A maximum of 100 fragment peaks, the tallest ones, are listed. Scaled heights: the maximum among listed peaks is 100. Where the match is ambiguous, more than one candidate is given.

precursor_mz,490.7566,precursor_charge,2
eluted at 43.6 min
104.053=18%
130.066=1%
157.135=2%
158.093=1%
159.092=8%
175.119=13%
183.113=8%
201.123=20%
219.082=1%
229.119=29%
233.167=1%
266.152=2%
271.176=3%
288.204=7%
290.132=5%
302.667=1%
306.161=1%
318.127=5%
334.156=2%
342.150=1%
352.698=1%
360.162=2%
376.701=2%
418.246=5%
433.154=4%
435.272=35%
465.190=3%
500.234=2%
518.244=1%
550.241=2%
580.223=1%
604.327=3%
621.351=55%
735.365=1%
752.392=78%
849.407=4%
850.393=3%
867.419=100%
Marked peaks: [(175.119, "y1 +R"), (288.204, "y2 +L"), (435.272, "y3 +F"), (621.351, "y4 +W"), (752.392, "y5 +M"), (376.701, "y5(2+)"), (867.419, "y6 +D"), (229.119, "b2 +ID"), (360.162, "b3 +M"), (158.093, "y1-NH3"), (271.176, "y2-NH3"), (418.246, "y3-NH3"), (604.327, "y4-NH3"), (302.667, "y4-NH3(2+)"), (735.365, "y5-NH3"), (849.407, "y6-H2O"), (850.393, "y6-NH3"), (342.150, "b3-H2O"), (201.123, "a2"), (290.132, "internal-MW-CO"), (306.161, "internal-WF-CO"), (318.127, "internal-MW"), (334.156, "internal-WF"), (433.154, "internal-DMW"), (580.223, "internal-DMWF"), (104.053, "imm. M"), (159.092, "imm. W")]
Assignment: IDMWFLR
Probability correct: 0.99
Formula: C47H69N11O10S; Calculated mass: 979.4950 Da; Bond coverage: 6 of 6; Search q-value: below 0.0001; Protein match: Carbamoyl-phosphate synthase, large subunit (Celly_0164, F0RGH4); Location: 457-463; Precursor neutral mass: 979.499 Da; Order not fixed by the main ion series: none

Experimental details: The study's record names Cellulophaga lytica and Pseudosulfitobacter pseudonitzschiae. Conditions of this sample: material: cells from agar colonies; medium: RMAR agar (1.2% agar). Peptides were generated by digestion with trypsin. Spectra were recorded on Orbitrap Exploris 480 using HCD fragmentation.